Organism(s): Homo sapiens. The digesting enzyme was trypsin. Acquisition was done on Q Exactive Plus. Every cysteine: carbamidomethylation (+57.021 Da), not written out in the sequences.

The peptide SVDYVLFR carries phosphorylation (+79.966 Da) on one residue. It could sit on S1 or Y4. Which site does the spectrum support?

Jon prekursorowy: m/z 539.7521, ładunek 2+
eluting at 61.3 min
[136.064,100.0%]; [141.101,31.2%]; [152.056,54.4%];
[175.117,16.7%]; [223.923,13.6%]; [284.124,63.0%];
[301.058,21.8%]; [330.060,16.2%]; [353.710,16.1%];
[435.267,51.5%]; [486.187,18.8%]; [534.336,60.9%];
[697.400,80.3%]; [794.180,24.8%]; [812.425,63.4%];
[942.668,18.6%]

So it is S1: S[+79.9663]VDYVLFR. Placement on S1 fits y5 at 697.400 and y6 at 812.425; placement on Y4 does not.

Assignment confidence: confident, 99%
Fragment annotation:
ion	m/z
y1	175.12
b3-H3PO4	284.12
y3	435.27
y4	534.34
y5	697.40
y6	812.43